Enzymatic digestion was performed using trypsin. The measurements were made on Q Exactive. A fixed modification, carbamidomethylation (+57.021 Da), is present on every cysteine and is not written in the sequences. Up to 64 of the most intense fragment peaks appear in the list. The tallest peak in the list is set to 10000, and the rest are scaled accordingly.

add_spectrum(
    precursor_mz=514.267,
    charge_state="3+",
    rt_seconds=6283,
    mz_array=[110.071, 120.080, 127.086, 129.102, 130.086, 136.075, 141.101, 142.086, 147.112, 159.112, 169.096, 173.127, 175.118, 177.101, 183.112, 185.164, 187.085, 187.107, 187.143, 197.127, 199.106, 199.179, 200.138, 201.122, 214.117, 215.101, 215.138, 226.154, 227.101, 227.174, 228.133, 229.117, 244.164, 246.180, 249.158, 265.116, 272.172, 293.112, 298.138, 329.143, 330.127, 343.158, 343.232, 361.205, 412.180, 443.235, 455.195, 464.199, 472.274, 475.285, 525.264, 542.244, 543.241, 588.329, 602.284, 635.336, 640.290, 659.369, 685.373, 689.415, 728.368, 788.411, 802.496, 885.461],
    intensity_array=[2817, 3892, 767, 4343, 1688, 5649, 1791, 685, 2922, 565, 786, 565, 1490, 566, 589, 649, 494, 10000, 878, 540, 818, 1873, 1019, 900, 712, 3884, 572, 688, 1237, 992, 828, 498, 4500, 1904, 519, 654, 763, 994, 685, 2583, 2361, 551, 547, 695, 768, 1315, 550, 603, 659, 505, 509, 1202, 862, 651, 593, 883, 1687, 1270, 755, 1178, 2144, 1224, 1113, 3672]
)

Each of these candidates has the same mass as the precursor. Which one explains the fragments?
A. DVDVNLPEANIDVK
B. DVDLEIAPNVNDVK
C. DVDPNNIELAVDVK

Result: A, DVDVNLPEANIDVK. b and y ions matched in the spectrum: 11 for A, 5 for B and 5 for C.

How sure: high
Annotated peaks: {"a2": 187.107, "y1-H2O": 129.102, "b2": 215.101, "y8": 885.461, "y1": 147.112, "internal DVN": 329.143, "b3": 330.127, "y2": 246.180, "y1-NH3": 130.086, "internal PEANID": 640.290, "y8++": 443.235, "y6": 659.369, "y7": 788.411, "b5": 543.241, "internal PEAN": 412.180, "y3": 361.205, "internal PEA": 298.138, "y5": 588.329, "internal NID": 343.158, "internal PEANI": 525.264}